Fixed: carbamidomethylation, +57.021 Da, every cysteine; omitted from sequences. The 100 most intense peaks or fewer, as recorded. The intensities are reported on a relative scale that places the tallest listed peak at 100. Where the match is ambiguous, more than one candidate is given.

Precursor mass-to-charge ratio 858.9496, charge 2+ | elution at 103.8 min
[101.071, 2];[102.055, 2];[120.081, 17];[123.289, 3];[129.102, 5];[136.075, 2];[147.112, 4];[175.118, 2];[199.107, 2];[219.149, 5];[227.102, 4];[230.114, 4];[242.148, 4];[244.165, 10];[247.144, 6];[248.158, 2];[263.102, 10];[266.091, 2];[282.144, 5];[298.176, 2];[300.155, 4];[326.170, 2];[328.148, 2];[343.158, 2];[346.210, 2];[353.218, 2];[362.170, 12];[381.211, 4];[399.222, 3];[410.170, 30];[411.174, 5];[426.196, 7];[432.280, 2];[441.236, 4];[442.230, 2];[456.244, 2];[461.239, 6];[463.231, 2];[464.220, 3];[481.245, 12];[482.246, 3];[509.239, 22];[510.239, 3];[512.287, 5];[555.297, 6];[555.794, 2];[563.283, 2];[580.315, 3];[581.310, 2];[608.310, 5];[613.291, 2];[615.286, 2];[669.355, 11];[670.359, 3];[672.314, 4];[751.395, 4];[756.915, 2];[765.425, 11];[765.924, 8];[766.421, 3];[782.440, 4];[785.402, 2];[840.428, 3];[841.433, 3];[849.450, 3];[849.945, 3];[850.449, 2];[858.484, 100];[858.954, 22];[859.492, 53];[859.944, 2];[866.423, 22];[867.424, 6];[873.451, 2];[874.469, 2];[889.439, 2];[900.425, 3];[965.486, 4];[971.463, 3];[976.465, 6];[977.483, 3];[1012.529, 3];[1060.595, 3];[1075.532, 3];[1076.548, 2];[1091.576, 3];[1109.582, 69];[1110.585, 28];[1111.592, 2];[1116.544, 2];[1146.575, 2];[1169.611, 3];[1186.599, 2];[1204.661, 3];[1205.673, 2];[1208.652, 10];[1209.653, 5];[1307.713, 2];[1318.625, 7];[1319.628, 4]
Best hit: FDFVVPTELPNVDPK [99%]
Chemical formula: C81H121N17O24
Calculated monoisotopic mass: 1715.8770 Da
Observed mass: 1715.885 Da
Cleavage: one end was not made by the enzyme
Order taken from the database: F1-D2, P10-D13
Labelled peaks: 102.06 is immonium E, 120.08 is immonium F, 129.10 is y1-H2O, 147.11 is y1, 199.11 is PT internal, 219.15 is FV-CO internal, 244.17 is y2, 247.14 is FV internal, 263.10 is b2, 298.18 is VPT internal, 328.15 is PTE internal, 346.21 is FVV internal, 362.17 is DFV internal, 410.17 is b3, 411.17 is b3 13C, 426.20 is PNVD internal, 441.24 is y4-NH3, 456.24 is y8²⁺, 461.24 is DFVV internal, 481.25 is a4, 482.25 is a4 13C, 509.24 is b4, 510.24 is b4 13C, 555.30 is y10²⁺, 555.79 is y10²⁺ 13C, 580.32 is a5, 608.31 is b5, 669.36 is y6, 670.36 is y6 13C, 782.44 is y7, 1012.53 is y9, 1091.58 is y10-H2O, 1109.58 is y10, 1110.59 is y10 13C, 1111.59 is y10 13C2, 1208.65 is y11, 1209.65 is y11 13C, 1307.71 is y12

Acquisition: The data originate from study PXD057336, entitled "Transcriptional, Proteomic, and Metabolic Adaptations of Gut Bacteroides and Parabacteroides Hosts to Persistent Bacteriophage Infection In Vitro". The protease used was trypsin. Tandem mass spectra were obtained on Orbitrap Exploris 480 by means of HCD fragmentation.